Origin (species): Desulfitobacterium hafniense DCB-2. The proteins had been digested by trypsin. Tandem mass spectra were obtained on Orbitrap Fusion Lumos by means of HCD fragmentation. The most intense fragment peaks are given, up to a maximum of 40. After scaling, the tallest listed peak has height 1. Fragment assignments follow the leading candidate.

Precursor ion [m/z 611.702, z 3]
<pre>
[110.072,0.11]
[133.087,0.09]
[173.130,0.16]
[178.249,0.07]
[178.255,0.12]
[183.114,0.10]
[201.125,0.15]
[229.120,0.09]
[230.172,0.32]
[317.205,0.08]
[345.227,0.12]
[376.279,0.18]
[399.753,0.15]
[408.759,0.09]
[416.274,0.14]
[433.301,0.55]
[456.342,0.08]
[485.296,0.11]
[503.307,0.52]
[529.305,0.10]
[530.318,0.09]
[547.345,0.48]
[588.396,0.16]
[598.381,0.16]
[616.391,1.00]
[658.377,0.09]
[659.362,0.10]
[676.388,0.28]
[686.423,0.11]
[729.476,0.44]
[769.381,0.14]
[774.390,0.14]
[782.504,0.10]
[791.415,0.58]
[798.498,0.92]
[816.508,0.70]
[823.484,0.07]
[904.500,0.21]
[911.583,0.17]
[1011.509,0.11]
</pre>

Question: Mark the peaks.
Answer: 376.279 is y1, 433.301 is y2, 547.345 is y3, 676.388 is y4, 791.415 is y5, 904.500 is y6, 317.205 is b1, 416.274 is b2, 503.307 is b3, 616.391 is b4, 729.476 is b5, 816.508 is b6, 530.318 is y3-NH3, 658.377 is y4-H2O, 659.362 is y4-NH3, 774.390 is y5-NH3, 485.296 is b3-H2O, 598.381 is b4-H2O, 798.498 is b6-H2O, 911.583 is b7-H2O, 588.396 is a4, 173.130 is int SL-CO, 183.114 is int SL-H2O, 201.125 is int SL, 229.120 is int LD, 230.172 is cleaved tag

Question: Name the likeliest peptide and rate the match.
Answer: [+229.1629]-SVSLISILDENGK[+229.1629]
Conf.: 99%

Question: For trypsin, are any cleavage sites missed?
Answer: No.

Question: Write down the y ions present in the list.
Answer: y1, y2, y3, y4, y5 and y6.

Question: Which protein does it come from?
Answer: 4Fe-4S ferredoxin iron-sulfur binding domain protein (Dhaf_2076, B8FRX5), residues 195 to 207.